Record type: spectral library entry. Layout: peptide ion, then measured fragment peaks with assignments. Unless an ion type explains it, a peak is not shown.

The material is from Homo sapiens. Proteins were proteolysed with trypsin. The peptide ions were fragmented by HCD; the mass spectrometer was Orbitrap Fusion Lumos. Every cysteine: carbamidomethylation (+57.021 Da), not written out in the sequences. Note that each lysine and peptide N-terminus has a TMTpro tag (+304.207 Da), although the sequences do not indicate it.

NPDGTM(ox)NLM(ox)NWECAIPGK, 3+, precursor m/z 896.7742
159.091|2 imm. W
204.080|1 int. CA-CO
232.074|2 int. CA
262.085|3 int. M(ox)N
273.134|2 int. NW-CO
301.129|3 int. NW
303.200|6 y3++
305.214|2 whole tag
316.129|1 int. WE
343.106|1 int. ECA-H2O
345.158|1 int. CAI
361.117|2 int. ECA
375.169|1 int. M(ox)NL
419.257|20 b1
430.171|2 int. NWE
448.164|1 int. M(ox)NW
451.319|9 y1
476.159|1 int. WEC
508.341|7 y2
577.206|1 int. M(ox)NWE
605.393|100 y3
631.336|7 b3
688.358|2 b4
718.478|6 y4
789.405|5 b5
789.514|2 y5
936.440|5 b6
949.544|3 y6
986.483|2 b7-CH4SO
1050.483|7 b7
1078.586|2 y7
1099.569|3 b8-CH4SO
1135.572|2 a8
1145.556|1 b8-H2O
1163.567|14 b8
1246.604|3 b9-CH4SO
1310.602|8 b9
1360.647|2 b10-CH4SO
1424.645|4 b10
Match confidence: 0.99

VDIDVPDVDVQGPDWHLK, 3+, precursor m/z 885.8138
213.087|14 int. PD
305.214|18 whole tag
312.155|7 int. DVP
351.235|14 y3++
404.282|15 b1
427.182|36 int. DVPD
444.274|10 y4++
451.319|86 y1
519.309|26 b2
526.251|7 int. PDVDV
550.314|10 y6++
564.403|47 y2
578.824|23 y7++
632.393|11 b3
634.341|11 y8-NH3++
692.388|14 y9++
701.462|29 y3
747.420|83 b4
846.488|100 b5
887.540|19 y4
905.474|13 y13++
1046.518|7 b16++
1058.567|19 b7
1099.620|12 y6
1156.641|34 y7
1267.674|15 y8-NH3
1272.661|23 b9
1371.728|12 b10
1499.790|9 b11
Match confidence: 0.99

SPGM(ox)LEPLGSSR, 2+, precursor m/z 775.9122
175.118|3 y1
245.124|1 y2-NH3
262.150|2 y2
305.213|5 whole tag
364.251|3 a1
392.245|15 b1
406.204|1 y4
546.320|1 b3
599.314|2 y6-NH3
616.340|13 y6
629.357|1 b4-CH4SO
693.355|1 b4
742.439|1 b5-CH4SO
743.911|100 precursor-CH4SO++
745.384|1 y7
766.903|2 precursor-H2O++
858.466|2 y8
871.483|4 b6-CH4SO
935.479|3 b6
1095.577|19 y11-CH4SO
1159.576|6 y11
Match confidence: 0.99